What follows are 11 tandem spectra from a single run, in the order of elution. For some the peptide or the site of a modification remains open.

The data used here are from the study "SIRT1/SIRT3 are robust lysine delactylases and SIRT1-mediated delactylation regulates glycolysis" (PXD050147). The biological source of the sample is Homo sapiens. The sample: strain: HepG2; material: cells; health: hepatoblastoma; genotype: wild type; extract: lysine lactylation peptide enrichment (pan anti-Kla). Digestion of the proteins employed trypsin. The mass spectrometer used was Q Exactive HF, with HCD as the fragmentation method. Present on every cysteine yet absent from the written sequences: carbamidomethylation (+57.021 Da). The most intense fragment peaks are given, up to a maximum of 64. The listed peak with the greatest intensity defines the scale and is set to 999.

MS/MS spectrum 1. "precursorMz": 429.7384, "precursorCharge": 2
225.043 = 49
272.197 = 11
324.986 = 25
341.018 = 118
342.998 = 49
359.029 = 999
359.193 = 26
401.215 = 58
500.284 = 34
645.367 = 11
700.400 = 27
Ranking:
1. SAK[+72.0211]VPER (about even)
Peak assignments:
y3: 401.215
y4: 500.284
y5: 700.400
b3: 359.193

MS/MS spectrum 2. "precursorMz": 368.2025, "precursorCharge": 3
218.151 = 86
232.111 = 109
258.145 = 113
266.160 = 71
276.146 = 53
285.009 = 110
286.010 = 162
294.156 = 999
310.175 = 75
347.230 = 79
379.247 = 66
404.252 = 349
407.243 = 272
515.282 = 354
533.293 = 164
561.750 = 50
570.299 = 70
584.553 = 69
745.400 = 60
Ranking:
1. GHVIYEGK[+72.0211]K (more likely than not)
2. GHVIYEGKK[+72.0211] (less likely)
Protein: Nuclear receptor corepressor 2 (NCOR2, Q9Y618)
Peak assignments under the best match:
y2: 347.230
y3: 404.252
y4: 533.293
b3: 294.156
b4: 407.243
b5: 570.299
y4-H2O: 515.282
y4-H2O 2+: 258.145
b3-H2O: 276.146
a3: 266.160
a4: 379.247

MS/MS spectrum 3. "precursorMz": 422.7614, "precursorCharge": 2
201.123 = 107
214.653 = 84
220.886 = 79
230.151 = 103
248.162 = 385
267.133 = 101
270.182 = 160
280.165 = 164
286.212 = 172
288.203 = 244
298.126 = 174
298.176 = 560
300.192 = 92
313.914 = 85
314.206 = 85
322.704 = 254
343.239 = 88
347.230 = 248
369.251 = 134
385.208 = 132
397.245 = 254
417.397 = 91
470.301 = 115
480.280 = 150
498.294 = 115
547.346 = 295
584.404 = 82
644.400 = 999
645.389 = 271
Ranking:
1. K[+72.0211]PSIVTK (more likely than not)
Peak assignments:
y2: 248.162
y3: 347.230
y5: 547.346
y6: 644.400
y6 2+: 322.704
b2: 298.176
b3: 385.208
b4: 498.294
y2-H2O: 230.151
b2-H2O: 280.165
b4-H2O: 480.280
a2: 270.182
a4: 470.301
internal-SI: 201.123
internal-SIV: 300.192
internal-IVT: 314.206
internal-PSIV: 397.245

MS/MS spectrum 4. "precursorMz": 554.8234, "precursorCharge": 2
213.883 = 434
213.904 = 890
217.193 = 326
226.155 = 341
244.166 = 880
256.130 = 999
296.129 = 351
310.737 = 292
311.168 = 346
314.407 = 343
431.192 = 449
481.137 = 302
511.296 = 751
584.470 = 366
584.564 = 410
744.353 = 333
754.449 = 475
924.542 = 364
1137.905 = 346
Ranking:
1. SPAVK[+72.0211]PAAAPK (highly likely)
PTMs: lactylation on K5 | Molecular formula: C50H85N13O15 | Explained intensity: 34% | Protein: Nucleolar and coiled-body phosphoprotein 1 (NOLC1, Q14978) | Stretches of unproven order: S1-P2, K5-A9, P10-K11
Peak assignments:
y2: 244.166
y7: 754.449
y9: 924.542
b3: 256.130
y2-H2O: 226.155

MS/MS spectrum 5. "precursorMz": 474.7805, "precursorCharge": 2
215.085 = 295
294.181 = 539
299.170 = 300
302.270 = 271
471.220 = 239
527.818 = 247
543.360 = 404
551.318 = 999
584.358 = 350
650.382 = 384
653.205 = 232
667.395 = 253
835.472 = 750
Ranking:
1. IGQVGK[+72.0211]FK (highly likely)
PTMs: lactylation on K6 | Molecular formula: C44H73N11O12 | Explained intensity: 56% | Protein: 40S small subunit processome assembly factor 1 (FSAF1, Q8NDD1) | Stretches of unproven order: G2-Q3, G5-K6, F7-K8
Peak assignments:
y2: 294.181
y4: 551.318
y5: 650.382
y7: 835.472
b3: 299.170

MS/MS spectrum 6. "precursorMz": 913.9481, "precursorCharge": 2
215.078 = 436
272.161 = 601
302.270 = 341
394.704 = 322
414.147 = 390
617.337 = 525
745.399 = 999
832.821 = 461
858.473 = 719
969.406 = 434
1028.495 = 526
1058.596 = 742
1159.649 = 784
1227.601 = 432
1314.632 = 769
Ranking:
1. SDGSGTYTK[+72.0211]LQNTQVR (about even)
Peak assignments:
y5: 617.337
y6: 745.399
y7: 858.473
y8: 1058.596
y9: 1159.649
b9: 969.406

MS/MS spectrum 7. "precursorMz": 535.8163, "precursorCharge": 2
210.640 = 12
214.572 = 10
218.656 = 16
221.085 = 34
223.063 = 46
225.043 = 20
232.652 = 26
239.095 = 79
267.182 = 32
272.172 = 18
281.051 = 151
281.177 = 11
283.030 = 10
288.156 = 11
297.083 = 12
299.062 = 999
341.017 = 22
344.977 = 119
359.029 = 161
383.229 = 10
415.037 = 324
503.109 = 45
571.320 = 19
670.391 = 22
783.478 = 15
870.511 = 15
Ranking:
1. K[+72.0211]SIVAVEPR (about even)
Peak assignments:
y2: 272.172
y5: 571.320
y6: 670.391
y7: 783.478
y8: 870.511
b2: 288.156
b3-H2O: 383.229

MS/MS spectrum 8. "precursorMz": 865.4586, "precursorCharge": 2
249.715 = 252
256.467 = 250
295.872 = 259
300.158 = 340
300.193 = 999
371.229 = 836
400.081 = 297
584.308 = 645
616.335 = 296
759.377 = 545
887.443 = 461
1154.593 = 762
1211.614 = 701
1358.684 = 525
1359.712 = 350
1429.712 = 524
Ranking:
1. VK[+72.0211]AFGPGLQGGSAGSPAR with an M+1 precursor (about even)
Peak assignments:
y9: 759.377
y10: 887.443
y13: 1154.593
y14: 1211.614
y15: 1358.684
y16: 1429.712
b2: 300.193
b3: 371.229

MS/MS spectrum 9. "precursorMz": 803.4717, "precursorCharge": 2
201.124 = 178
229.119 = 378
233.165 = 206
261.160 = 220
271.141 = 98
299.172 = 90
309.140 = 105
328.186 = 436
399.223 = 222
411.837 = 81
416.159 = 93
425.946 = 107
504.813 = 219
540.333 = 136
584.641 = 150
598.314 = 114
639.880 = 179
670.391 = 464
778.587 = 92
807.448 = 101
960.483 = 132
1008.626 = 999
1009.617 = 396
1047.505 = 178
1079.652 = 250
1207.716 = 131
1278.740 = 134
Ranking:
1. DLVAQAPLKPK[+72.0211]TPR (less likely)
Peak assignments:
y5: 670.391
y8: 1008.626
y8 2+: 504.813
y9: 1079.652
y9 2+: 540.333
y10: 1207.716
y11: 1278.740
y11 2+: 639.880
b2: 229.119
b3: 328.186
b4: 399.223
b6: 598.314
a2: 201.124
internal-AQA: 271.141
internal-VAQ: 299.172

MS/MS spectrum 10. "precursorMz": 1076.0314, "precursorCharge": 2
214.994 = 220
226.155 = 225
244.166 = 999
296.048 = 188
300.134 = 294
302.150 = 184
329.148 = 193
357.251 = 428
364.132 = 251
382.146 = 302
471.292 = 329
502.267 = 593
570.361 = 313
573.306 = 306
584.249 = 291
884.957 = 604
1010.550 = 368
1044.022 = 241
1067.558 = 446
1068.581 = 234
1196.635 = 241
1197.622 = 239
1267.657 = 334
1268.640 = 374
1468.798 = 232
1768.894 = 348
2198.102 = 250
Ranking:
1. FSM[+15.9949]PGFK[+72.0211]AEGPEVDVNLPK with an M+1 precursor (highly likely)
PTMs: oxidation on M3 and lactylation on K7 | Molecular formula: C97H148N22O31S | Explained intensity: 72% | Protein: Neuroblast differentiation-associated protein AHNAK (AHNAK, Q09666) | Stretches of unproven order: F1-M3, P4-K7, P11-D14, P18-K19
Peak assignments:
y2: 244.166
y3: 357.251
y4: 471.292
y5: 570.361
y9: 1010.550
y10: 1067.558
y11: 1196.635
y12: 1267.657
y16: 1768.894
y16 2+: 884.957
b3: 382.146
y2-H2O: 226.155
b3-H2O: 364.132
internal-PGF: 302.150
internal-DVN: 329.148
internal-PGFK[+72.0211]: 502.267
internal-PGFK[+72.0211]A: 573.306

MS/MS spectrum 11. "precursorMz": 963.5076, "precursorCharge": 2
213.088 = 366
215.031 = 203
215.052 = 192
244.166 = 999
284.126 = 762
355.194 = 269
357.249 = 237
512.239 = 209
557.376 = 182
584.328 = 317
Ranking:
1. APDVEGQGLDWSLK[+72.0211]IPK with an M+1 precursor (about even)
Peak assignments:
y2: 244.166
y3: 357.249
y4: 557.376
b3: 284.126
b5: 512.239
internal-PD: 213.088